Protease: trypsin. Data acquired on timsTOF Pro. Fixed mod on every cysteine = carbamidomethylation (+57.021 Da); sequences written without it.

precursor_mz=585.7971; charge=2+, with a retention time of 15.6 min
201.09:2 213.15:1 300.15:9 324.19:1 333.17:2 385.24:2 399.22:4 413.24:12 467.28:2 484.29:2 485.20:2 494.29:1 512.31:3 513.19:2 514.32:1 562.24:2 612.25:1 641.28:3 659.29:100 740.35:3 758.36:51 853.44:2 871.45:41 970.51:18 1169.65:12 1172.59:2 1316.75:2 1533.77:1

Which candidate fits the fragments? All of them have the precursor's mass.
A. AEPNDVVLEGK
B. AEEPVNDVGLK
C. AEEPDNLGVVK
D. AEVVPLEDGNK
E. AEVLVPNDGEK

E

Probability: 0.99
Fragment matches:
* 201.09 = b2
* 300.15 = b3
* 333.17 = y3
* 385.24 = a4
* 413.24 = b4
* 494.29 = b5-H2O
* 512.31 = b5
* 513.19 = internal-PNDGE
* 562.24 = y5
* 641.28 = y6-H2O
* 659.29 = y6
* 740.35 = y7-H2O
* 758.36 = y7
* 853.44 = y8-H2O
* 871.45 = y8
* 970.51 = y9